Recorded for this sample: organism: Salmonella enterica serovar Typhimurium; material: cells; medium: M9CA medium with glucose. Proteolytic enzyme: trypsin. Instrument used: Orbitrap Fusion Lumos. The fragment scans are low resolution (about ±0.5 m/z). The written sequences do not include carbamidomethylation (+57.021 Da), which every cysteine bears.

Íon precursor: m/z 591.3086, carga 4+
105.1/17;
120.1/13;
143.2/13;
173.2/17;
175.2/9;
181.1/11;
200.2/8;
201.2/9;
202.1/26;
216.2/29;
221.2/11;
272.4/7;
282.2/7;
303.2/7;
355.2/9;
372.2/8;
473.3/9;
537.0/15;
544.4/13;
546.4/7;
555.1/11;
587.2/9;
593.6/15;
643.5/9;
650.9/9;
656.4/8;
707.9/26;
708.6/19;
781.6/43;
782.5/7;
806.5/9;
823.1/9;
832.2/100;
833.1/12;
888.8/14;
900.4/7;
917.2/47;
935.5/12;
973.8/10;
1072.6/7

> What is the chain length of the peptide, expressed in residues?
The peptide has 21 residues.

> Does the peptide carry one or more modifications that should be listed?
Negative.

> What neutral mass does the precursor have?
2361.205 Da, obtained as 4 × (m/z − 1.00728).

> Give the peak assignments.
y1 = 175.2 | y4 = 473.3 | y5 = 544.4 | y6 = 643.5 | y7 = 806.5 | y8 = 935.5 | y9 = 1072.6 | y9++ = 537.0 | y10++ = 593.6 | y11++ = 650.9 | y12++ = 707.9 | y13++ = 781.6 | y14++ = 832.2 | y14+++ = 555.1 | y15++ = 888.8 | y16++ = 917.2 | b2 = 216.2 | y14-H2O++ = 823.1 | y17++ or b18++ = 973.8 | imm(F) = 120.1

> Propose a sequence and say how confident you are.
1. SQSNLGITFNDLHEYVAGLKR (confident)

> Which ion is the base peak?
Assignment for m/z 832.2: y14++, i.e. the last 14 residues (TFNDLHEYVAGLKR), charge 2+.